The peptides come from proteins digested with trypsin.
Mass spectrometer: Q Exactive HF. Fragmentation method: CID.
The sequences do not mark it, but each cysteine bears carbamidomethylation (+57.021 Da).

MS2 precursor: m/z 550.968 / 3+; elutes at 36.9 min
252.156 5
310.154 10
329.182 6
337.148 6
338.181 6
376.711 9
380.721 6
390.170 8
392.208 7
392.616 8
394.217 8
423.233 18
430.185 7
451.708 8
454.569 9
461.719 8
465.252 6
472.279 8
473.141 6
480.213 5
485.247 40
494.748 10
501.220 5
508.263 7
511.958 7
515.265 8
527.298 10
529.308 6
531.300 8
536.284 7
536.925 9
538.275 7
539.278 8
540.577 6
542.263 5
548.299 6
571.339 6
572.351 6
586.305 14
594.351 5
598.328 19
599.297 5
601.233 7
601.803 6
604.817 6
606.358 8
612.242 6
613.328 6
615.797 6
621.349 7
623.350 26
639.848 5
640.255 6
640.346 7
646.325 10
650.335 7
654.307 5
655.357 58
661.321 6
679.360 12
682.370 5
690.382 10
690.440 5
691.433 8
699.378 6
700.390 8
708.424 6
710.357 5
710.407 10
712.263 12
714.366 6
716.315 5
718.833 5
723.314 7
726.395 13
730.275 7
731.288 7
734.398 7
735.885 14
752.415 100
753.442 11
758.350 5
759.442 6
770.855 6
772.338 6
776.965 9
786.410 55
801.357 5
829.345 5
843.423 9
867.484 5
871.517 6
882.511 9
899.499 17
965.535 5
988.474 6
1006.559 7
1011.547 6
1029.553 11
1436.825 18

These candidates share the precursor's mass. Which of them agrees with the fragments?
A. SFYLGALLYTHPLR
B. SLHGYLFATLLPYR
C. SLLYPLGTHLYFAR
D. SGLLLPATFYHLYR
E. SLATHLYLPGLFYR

E fits best.

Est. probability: 99%
Peak assignments:
y(2): 338.181
y(3): 485.247
y(4): 598.328
y(5): 655.357
y(6): 752.415
y(6) 2+: 376.711
y(10) 2+: 639.848
y(11) 2+: 690.382
b(6): 623.350
b(7): 786.410
b(8): 899.499
b(10) 2+: 527.298
y(8)-NH3: 1011.547
internal LATH: 423.233
y(10) 2+ isotope: 640.346